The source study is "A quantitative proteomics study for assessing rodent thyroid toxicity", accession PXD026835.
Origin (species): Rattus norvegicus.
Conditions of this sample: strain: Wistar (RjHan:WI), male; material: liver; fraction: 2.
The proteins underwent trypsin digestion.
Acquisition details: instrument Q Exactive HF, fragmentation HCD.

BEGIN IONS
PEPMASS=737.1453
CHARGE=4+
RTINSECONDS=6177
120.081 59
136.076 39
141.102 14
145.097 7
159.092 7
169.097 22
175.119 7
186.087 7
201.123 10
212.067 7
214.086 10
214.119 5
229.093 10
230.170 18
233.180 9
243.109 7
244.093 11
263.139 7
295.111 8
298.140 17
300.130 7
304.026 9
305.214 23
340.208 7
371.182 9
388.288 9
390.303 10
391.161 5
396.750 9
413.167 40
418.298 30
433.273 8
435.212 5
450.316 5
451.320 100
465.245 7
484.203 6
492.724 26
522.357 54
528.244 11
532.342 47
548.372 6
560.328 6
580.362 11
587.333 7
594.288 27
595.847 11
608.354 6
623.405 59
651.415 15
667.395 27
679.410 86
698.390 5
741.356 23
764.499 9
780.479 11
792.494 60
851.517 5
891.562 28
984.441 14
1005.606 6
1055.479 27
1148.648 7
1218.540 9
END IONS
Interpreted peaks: 120.081 (imm F); 141.102 (internal AP-CO); 169.097 (internal AP); 186.087 (internal NA); 214.119 (internal VN); 229.093 (internal NN); 243.109 (internal NAG); 295.111 (internal FM[Oxidation]); 298.140 (internal PAE); 300.130 (internal NNA); 305.214 (intact tag); 390.303 (a1); 413.167 (internal PAED); 418.298 (b1); 451.320 (y1); 522.357 (y2); 532.342 (b2); 623.405 (y3); 651.415 (a3); 679.410 (b3); 764.499 (a4); 792.494 (b4); 851.517 (y5); 891.562 (b5); 1005.606 (b6); 1148.648 (y8)
Assignment: [TMTpro]-INFLVNNAGGQFM[Oxidation]APAEDITAK[TMTpro]
Probability correct: 99%
Mods: a TMTpro tag on the N-terminus, oxidation on M13 and a TMTpro tag on K22; Elemental formula: C119[13C]14H211N29[15N]4O39S; Precursor error: -3.1 ppm; Share of listed intensity explained: 63%; Bond coverage: 11 of 21; Protein match: Peroxisomal trans-2-enoyl-CoA reductase (Pecr, Q9WVK3); Location: 101-122; Protein's organism: Rattus norvegicus